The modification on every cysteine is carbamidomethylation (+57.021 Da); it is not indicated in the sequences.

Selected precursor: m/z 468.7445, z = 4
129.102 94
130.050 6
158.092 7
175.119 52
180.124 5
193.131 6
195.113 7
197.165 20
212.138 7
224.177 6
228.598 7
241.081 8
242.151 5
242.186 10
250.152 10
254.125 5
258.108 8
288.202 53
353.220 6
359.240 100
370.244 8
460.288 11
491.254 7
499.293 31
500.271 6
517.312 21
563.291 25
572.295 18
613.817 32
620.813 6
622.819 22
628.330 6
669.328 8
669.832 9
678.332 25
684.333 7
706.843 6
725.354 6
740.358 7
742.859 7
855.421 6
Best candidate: KIQEETNRPGSDGTALR - very strong, 99%
Formula: C76H130N26O29
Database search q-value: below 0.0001
From protein: DUF465 domain-containing protein (CCNA_03400, A0A0H3CD62)
Protein's organism: Caulobacter vibrioides
Stretches of unproven order: K1-I2, N7-R8, P9-S11
Peaks accounted for: y(1)+ = 175.119 | y(2)+ = 288.202 | y(3)+ = 359.240 | y(3)++ = 180.124 | y(4)+ = 460.288 | y(5)+ = 517.312 | y(11)++ = 572.295 | y(12)++ = 622.819 | b(2)+ = 242.186 | b(3)+ = 370.244 | b(4)+ = 499.293 | b(4)++ = 250.152 | b(5)+ = 628.330 | b(8)++ = 500.271 | b(11)++ = 620.813 | b(12)++ = 678.332 | b(13)++ = 706.843 | y(1)-NH3+ = 158.092 | y(9)-H2O+ = 855.421 | y(11)-H2O++ = 563.291 | y(12)-H2O++ = 613.817 | y(14)-H2O++ = 742.859 | b(2)-H2O+ = 224.177 | b(3)-NH3+ = 353.220 | b(8)-H2O++ = 491.254 | b(12)-H2O++ = 669.328 | int. IQ = 242.151 | int. QE = 258.108 | b(12)-H2O++ M+1 = 669.832

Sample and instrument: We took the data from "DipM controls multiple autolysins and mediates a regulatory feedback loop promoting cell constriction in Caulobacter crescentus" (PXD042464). The sample comes from Caulobacter vibrioides. Experimental condition: strain: NA1000 derivative; material: cells; extract: anti-FLAG co-immunoprecipitation after formaldehyde crosslinking. Enzymatic digestion was performed using trypsin. Which instrument and fragmentation? Q Exactive Plus and HCD.